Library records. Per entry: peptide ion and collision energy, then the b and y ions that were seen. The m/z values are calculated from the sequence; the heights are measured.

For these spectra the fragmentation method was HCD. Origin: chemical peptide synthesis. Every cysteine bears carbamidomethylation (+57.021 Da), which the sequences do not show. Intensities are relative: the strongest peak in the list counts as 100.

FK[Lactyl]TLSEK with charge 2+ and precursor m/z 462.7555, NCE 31
147.11 25 y1
276.16 7 y2
289.16 1 y5^2
348.19 28 b2
363.19 37 y3
389.22 5 y6^2
449.24 10 b3
476.27 13 y4
562.32 1 b4
577.32 100 y5
649.36 2 b5
777.44 34 y6

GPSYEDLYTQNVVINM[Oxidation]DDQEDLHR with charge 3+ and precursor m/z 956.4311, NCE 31
175.12 41 y1
242.11 13 b3
312.18 10 y2
335.17 2 y5^2
399.20 2 y6^2
425.26 5 y3
514.23 2 y8^2
534.22 100 b5
587.74 16 y9^2
649.25 4 b6
669.33 8 y5
701.31 7 y11^2
750.84 4 y12^2
797.39 8 y6
800.38 2 y13^2
912.42 10 y7
921.43 6 y15^2
925.39 1 b8
1027.44 10 y8
1053.48 1 y17^2
1174.48 9 y9
1232.06 4 y20^2
1288.52 12 y10
1466.68 2 b13
1693.81 3 b15

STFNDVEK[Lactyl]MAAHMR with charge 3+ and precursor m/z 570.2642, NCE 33
175.12 37 y1
189.09 35 b2
222.11 2 y3^2
293.15 2 y5^2
306.16 19 y2
358.67 6 y6^2
443.22 36 y3
458.73 21 y7^2
514.26 60 y4
523.25 24 y8^2
572.78 19 y9^2
585.29 84 y5
630.30 23 y10^2
687.32 30 y11^2
716.33 100 y6
760.85 23 y12^2
811.38 3 y13^2
916.45 63 y7
1045.49 79 y8
1144.56 18 y9
1259.59 15 y10
1373.63 2 y11

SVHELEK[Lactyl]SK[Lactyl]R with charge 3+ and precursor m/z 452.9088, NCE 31
162.59 1 b3^2
175.12 20 y1
187.11 3 b2
188.12 1 y2^2
227.11 1 b4^2
231.64 7 y3^2
283.65 1 b5^2
324.17 17 b3
331.70 13 y4^2
348.17 2 b6^2
375.24 23 y2
396.22 1 y5^2
448.23 2 b7^2
452.76 1 y6^2
453.21 36 b4
462.27 100 y3
491.75 1 b8^2
566.29 22 b5
585.81 6 y8^2
662.38 32 y4
695.34 19 b6
791.43 4 y5
895.45 1 b7
904.51 1 y6
982.48 1 b8

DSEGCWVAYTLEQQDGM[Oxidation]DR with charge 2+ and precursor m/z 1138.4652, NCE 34
175.12 100 y1
203.07 28 b2
290.15 19 y2
332.11 22 b3
389.13 20 b4
494.20 70 y4
609.23 18 y5
737.29 12 y6
865.35 28 y7
905.35 10 b8
994.39 30 y8
1107.47 30 y9
1208.52 46 y10
1371.58 30 y11
1411.58 7 b12
1442.62 53 y12
1541.69 15 y13

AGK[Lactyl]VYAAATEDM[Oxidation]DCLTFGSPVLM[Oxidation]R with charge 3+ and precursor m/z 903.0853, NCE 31
129.07 3 b2
175.12 73 y1
316.18 34 y5^2
322.15 4 y2
329.18 100 b3
359.70 2 y6^2
367.20 4 b7^2
388.21 1 y7^2
428.25 50 b4
435.24 24 y3
461.74 9 y8^2
512.27 5 y9^2
534.31 9 y4
568.81 4 y10^2
591.31 27 b5
631.36 31 y5
662.35 3 b6
718.39 12 y6
733.39 25 b7
775.41 59 y7
804.43 15 b8
905.47 2 b9
922.48 28 y8
995.43 7 b18^2
1023.53 43 y9
1136.61 2 y10
1296.58 2 b12

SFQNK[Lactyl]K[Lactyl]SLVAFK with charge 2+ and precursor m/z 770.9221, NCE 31
147.11 70 y1
235.11 42 b2
294.18 61 y2
363.17 17 b3
365.22 100 y3
432.76 1 y7^2
439.22 9 b6^2
464.29 32 y4
477.21 13 b4
532.82 6 y8^2
539.28 9 b8^2
577.37 12 y5
589.84 6 y9^2
624.34 1 b10^2
653.87 4 y10^2
664.40 61 y6
677.33 23 b5
864.52 55 y7
877.44 5 b6
964.47 2 b7
1064.64 19 y8
1077.56 2 b8
1176.63 1 b9
1178.68 50 y9
1247.66 2 b10
1306.74 12 y10
1453.80 1 y11